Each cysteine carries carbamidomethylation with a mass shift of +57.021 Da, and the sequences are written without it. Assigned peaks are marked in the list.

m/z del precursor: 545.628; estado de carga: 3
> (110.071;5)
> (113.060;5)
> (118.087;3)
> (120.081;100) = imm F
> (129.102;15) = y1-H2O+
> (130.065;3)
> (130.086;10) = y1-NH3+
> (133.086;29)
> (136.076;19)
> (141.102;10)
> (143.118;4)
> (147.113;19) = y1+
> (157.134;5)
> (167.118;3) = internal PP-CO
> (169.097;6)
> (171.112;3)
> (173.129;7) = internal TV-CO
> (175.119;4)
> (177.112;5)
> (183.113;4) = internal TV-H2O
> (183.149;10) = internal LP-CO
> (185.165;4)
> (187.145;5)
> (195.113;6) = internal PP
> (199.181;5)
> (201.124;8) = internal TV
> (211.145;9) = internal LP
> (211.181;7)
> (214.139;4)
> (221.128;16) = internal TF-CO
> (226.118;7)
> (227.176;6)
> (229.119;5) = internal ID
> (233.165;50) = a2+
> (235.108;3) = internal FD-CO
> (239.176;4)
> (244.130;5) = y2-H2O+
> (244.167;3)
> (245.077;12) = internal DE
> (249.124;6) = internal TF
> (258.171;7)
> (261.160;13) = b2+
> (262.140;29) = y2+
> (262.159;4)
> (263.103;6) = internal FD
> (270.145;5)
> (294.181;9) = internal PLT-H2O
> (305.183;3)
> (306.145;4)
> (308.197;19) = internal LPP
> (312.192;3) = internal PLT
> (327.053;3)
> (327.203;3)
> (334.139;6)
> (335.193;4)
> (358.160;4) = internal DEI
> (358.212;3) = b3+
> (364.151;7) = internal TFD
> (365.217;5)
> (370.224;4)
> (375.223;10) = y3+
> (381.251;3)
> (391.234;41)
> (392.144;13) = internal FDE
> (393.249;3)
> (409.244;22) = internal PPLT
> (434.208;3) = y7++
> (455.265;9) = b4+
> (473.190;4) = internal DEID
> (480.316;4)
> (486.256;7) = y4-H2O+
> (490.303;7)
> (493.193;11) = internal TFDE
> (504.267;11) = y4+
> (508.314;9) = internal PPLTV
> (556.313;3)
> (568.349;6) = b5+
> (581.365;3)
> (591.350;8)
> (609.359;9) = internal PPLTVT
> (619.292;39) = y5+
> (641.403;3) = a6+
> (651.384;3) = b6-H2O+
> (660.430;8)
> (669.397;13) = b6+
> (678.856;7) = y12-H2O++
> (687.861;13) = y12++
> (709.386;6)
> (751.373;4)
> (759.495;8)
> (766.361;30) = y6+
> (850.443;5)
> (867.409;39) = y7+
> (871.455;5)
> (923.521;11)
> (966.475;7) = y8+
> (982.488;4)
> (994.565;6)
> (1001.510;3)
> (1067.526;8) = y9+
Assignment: FLPPLTVTFDEIDK 0.99
Mods: none
Chemical formula: C78H119N15O23
Bonds covered: 12 of 13
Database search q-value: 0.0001
Species: Dehalobacter restrictus
Measured neutral mass: 1633.862 Da
Order taken from the database: F1-L2

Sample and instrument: Sample origin: Dehalobacter restrictus. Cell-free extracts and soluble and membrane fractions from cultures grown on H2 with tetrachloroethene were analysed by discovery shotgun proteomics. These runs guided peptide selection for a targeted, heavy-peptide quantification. Protease for the digest: trypsin. Mass spectrometer Orbitrap Exploris 480, fragmentation HCD.